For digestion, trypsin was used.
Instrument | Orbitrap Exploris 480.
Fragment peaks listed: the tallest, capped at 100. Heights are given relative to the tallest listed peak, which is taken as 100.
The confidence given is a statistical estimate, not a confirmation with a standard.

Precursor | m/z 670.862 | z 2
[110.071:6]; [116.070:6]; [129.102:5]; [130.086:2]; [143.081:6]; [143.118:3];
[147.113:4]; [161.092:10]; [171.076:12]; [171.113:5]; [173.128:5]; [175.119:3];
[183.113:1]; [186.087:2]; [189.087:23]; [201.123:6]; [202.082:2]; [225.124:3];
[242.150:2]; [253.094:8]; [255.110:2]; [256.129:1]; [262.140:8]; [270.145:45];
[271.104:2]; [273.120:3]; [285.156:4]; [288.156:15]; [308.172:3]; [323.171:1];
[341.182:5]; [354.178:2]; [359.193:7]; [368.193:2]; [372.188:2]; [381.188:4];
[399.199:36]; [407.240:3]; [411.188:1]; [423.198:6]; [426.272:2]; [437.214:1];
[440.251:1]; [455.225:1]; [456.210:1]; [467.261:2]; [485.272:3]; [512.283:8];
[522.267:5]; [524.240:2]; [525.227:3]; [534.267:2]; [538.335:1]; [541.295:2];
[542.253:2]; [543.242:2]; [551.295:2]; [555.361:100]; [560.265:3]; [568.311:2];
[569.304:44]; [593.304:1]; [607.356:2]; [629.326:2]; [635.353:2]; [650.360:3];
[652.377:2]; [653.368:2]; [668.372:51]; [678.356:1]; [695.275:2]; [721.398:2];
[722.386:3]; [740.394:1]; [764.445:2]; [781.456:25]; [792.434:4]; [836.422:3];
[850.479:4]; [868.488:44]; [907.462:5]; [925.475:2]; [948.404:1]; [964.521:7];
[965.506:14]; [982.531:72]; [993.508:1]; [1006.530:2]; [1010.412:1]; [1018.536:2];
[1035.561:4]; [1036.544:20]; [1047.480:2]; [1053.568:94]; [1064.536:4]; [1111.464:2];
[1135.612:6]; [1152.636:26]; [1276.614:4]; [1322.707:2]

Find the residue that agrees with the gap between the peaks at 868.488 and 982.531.
That is a gap of 114.043, so it matches asparagine (N) (residue mass 114.043).

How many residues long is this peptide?
Residue count: 13.

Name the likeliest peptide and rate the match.
STVANSIVGLHDK [99%]

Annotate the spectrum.
imm. H 110.071 | y1-H2O 129.102 | y1-NH3 130.086 | int(VA-CO) 143.118 | y1 147.113 | a2 161.092 | b2-H2O 171.076 | int(VA) 171.113 | int(TV-CO) 173.128 | int(TV-H2O) 183.113 | int(AN) 186.087 | b2 189.087 | int(TV) 201.123 | int(NS) 202.082 | int(HD) 253.094 | int(ANS-H2O) 255.110 | y2 262.140 | b3-H2O 270.145 | int(ANS) 273.120 | int(VAN) 285.156 | b3 288.156 | int(GLH) 308.172 | b4-H2O 341.182 | b4 359.193 | int(VANS) 372.188 | y3-H2O 381.188 | y3 399.199 | int(VGLH) 407.240 | int(GLHD) 423.198 | b5-H2O 455.225 | b5-NH3 456.210 | y4 512.283 | b6-H2O 542.253 | b6-NH3 543.242 | y5-H2O 551.295 | b6 560.265 | y11-NH3++ 568.311 | y5 569.304 | y6-H2O 650.360 | y6 668.372 | y7 781.456 | y8-H2O 850.479 | y8 868.488 | y9-H2O 964.521 | y9-NH3 965.506 | y9 982.531 | y10-H2O 1035.561 | y10-NH3 1036.544 | y10 1053.568 | y11-NH3 1135.612 | y11 1152.636

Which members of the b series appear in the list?
b2, b3, b4 and b6.

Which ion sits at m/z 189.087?
What appears at m/z 189.087 is b2, namely the first 2 residues (ST), charge 1+.

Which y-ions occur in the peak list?
y1, y2, y3, y4, y5, y6, y7, y8, y9, y10 and y11.